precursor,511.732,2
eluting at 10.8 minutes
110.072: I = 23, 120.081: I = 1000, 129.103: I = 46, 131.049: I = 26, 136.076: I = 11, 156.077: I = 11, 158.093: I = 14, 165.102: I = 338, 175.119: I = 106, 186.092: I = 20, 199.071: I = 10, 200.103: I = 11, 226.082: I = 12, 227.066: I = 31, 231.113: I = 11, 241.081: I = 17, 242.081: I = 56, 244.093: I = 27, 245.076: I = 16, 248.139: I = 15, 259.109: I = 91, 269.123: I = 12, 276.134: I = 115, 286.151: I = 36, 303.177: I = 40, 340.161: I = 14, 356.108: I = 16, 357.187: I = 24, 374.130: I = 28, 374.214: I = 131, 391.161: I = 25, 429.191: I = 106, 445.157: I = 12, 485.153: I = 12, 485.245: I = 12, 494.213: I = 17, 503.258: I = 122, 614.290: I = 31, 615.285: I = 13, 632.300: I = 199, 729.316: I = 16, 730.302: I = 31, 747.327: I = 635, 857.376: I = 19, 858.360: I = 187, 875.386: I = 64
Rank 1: FQDEEAQR
Posterior probability: 99%
Modified residues: none; Formula: C42H63N13O17; Explained intensity: 82%; Backbone bonds with an ion: 7 of 7; Residues the ladder does not order: none
Fragment annotation: 120.081: Imm-F, 158.093: y1-NH3, 175.119: y1, 200.103: internal AQ, 227.066: internal DE-H2O, 244.093: internal QD, 245.076: internal DE, 248.139: a2, 259.109: b2-NH3, 276.134: b2, 286.151: y2-NH3, 303.177: y2, 357.187: y3-NH3, 374.214: y3, 391.161: b3, 429.191: y7-H2O(2+), 445.157: internal DEEA, 485.245: y4-H2O, 503.258: y4, 614.290: y5-H2O, 632.300: y5, 729.316: y6-H2O, 730.302: y6-NH3, 747.327: y6, 857.376: y7-H2O, 858.360: y7-NH3, 875.386: y7

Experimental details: The peptides result from digestion with trypsin. Precursors were fragmented using HCD; instrument: Q Exactive.